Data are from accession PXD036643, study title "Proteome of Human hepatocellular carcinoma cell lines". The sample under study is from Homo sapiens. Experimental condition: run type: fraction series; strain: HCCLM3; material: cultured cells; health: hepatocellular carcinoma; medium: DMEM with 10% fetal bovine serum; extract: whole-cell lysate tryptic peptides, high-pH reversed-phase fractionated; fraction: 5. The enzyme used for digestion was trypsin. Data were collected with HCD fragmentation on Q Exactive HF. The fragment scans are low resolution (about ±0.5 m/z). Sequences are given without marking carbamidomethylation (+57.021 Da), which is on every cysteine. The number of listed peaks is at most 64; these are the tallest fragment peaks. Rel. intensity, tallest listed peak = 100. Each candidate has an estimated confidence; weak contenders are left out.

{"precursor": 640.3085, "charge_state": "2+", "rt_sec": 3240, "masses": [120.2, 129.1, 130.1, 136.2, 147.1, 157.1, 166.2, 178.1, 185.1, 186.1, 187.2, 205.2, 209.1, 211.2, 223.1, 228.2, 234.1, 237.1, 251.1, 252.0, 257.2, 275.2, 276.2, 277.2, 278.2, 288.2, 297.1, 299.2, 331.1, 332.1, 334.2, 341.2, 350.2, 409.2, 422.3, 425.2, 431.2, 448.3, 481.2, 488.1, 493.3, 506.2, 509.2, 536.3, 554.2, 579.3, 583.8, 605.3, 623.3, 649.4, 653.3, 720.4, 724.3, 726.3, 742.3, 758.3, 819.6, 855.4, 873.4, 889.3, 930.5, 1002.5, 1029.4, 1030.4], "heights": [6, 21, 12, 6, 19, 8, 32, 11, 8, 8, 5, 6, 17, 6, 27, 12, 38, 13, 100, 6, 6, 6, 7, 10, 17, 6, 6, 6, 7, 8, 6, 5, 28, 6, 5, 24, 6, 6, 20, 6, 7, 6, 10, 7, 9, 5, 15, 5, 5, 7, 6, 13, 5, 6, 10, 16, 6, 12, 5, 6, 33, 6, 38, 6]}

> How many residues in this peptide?
A total of 11 residues.

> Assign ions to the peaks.
y1 +K: 147.1
y2 +M: 278.2
y3 +F: 425.2
y4 +E: 554.2
y6 +GF: 758.3
y7 +D: 873.4
y8 +G: 930.5
y9 +V: 1029.4
y10^2 +H: 583.8
b2 +LH: 251.1
b3 +V: 350.2
b6 +GDG: 579.3
b7 +F: 726.3
b8 +E: 855.4
b9 +F: 1002.5
y1-18: 129.1
y4-18: 536.3
b3-18: 332.1
a2: 223.1
imm(F): 120.2
y9 13C: 1030.4

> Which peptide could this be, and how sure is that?
LHVGDGFEFMK
Probability correct: 0.99

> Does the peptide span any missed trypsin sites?
None.

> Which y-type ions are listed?
y1, y2, y3, y4, y6, y7, y8, y9 and y10.

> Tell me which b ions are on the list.
b2, b3, b6, b7, b8 and b9.